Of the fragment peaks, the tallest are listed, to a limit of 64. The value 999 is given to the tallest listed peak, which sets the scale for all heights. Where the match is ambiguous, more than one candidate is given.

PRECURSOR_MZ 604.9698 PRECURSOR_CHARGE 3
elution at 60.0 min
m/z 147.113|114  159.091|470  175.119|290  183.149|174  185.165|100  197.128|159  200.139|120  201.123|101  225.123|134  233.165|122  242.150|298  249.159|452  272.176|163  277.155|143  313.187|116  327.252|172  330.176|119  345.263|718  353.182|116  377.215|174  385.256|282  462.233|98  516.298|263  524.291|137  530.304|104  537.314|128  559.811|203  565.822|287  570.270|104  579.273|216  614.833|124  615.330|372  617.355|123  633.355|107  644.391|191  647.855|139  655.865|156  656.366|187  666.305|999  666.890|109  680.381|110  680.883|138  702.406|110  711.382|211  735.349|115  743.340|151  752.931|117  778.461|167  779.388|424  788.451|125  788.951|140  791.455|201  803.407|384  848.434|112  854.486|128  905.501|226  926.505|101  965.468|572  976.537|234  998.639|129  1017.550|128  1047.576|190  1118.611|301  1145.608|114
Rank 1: MGGLTQFIWISSDTTR
P(correct): 0.90
Precursor error: -0.0 ppm
Share of listed intensity explained: 26%
Cleavages seen: 7 of 15
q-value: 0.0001
Taxon: Drosophila melanogaster
Observed mass: 1811.888 Da
Stretches of unproven order: M1-F7, S12-D13
Peaks accounted for: {"y1": 175.12, "y3": 377.22, "y5": 579.27, "y6": 666.31, "y7": 779.39, "y8": 965.47, "b7": 735.35, "b8": 848.43, "b6-H2O": 570.27, "Imm-W": 159.09}
Another precursor seems to contribute: LYGFKIHSLAYQIQLQAAANFKMPLR (5+), giving b2 277.16, y3 385.26, y4 516.30, y5 644.39, y6 791.46, y7 905.50, y8 976.54, y9 1047.58, y10 1118.61

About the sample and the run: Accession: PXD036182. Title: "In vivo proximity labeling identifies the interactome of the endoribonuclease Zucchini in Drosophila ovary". Species: Drosophila melanogaster. Recorded for this sample: material: ovary; genotype: transgenic Zucchini-TurboID; treatment: bait: Zucchini-TurboID; extract: streptavidin-enriched biotinylated peptides. Protease: trypsin. Acquired on Orbitrap Eclipse with HCD.